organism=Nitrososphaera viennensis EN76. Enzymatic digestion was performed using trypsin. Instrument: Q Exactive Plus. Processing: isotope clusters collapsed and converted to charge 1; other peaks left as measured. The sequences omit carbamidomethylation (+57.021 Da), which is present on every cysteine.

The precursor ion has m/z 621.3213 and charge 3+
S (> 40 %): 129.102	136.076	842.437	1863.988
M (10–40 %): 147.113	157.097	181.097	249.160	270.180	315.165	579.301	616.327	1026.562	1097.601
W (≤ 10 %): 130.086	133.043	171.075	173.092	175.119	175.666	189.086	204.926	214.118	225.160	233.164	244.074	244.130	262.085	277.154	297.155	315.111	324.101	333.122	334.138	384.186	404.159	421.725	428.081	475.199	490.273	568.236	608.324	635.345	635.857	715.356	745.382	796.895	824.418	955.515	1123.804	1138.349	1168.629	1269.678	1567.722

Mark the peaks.
y(1) +K = 147.11, y(5) = 608.32, y(6) +H = 745.38, y(7) +P = 842.44, y(7)^2 = 421.73, y(8) +I = 955.52, y(9) +A = 1026.56, y(10) +A = 1097.60, y(11) +A = 1168.63, y(12) +T = 1269.68, y(12)^2 = 635.35, y(13)^2 +C = 715.36, y(14)^2 +Y = 796.90, b(2) +GV = 157.10, b(3) +I = 270.18, y(1)-NH3 = 130.09, a(2) = 129.10, internal TA = 173.09, internal AAA = 214.12, internal CT-H2O = 244.07, internal TAA = 244.13, internal IY-CO = 249.16, internal CT = 262.09, internal IY = 277.15, internal CTA-H2O = 315.11, internal TAAA = 315.17, internal YC = 324.10, internal CTA = 333.12, internal CTAA = 404.16, internal PHMMA = 568.24, imm(C(cam)) = 133.04, imm(Y) = 136.08

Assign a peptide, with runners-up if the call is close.
GVIYCTAAAIPHMMAKK - 0.99

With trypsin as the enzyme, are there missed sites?
1, namely after K16.

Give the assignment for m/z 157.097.
m/z 157.097 = b(2); the first 2 residues (GV), charge 1+.

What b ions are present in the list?
b2 and b3.